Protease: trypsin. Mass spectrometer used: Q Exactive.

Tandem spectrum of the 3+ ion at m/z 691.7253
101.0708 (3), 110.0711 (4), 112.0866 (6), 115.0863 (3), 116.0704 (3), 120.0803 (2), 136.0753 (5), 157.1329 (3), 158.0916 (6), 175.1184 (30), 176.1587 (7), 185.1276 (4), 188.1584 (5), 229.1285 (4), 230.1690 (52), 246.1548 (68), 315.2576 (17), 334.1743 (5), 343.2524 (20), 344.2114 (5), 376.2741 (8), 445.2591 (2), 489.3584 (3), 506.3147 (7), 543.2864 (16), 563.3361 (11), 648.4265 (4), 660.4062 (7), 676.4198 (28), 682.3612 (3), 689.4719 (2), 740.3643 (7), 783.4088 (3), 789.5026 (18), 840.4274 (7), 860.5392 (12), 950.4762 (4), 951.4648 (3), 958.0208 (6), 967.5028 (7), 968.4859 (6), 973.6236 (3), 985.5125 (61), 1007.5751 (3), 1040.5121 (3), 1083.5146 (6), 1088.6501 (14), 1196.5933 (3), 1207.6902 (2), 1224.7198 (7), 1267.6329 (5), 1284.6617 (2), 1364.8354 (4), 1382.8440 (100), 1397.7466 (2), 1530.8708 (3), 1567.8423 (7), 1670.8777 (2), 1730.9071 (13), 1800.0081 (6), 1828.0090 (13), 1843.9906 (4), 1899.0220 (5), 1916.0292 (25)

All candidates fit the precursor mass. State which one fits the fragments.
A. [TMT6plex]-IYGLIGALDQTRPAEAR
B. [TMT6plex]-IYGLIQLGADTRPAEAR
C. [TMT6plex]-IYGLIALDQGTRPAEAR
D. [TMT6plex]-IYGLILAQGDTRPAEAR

C

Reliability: firm, 99%
Identified fragments:
  246.1548 y2
  985.5125 y9
  230.1690 cleaved tag
  175.1184 y1
  676.4198 b4
  343.2524 b1
  789.5026 b5
  315.2576 a1
  543.2864 y5
  1088.6501 b8
  1828.0090 b15
  1730.9071 y16
  860.5392 b6
  563.3361 b3
  1567.8423 y15
  967.5028 y9-H2O
  506.3147 b2
  840.4274 y8-NH3
  112.0866 imm. R-NH3
  158.0916 y1-NH3
  968.4859 y9-NH3
  1083.5146 y10-NH3
  1800.0081 a15
  334.1743 internal-YGL
  1267.6329 y12-NH3
  136.0753 imm. Y
  648.4265 a4
  185.1276 internal-IA
  229.1285 y2-NH3
  101.0708 imm. Q
  973.6236 b7
  157.1329 internal-IA-CO
  1196.5933 y11-NH3
  682.3612 y6-NH3
  1530.8708 b12
  783.4088 y7-NH3
  1284.6617 y12
  1397.7466 y13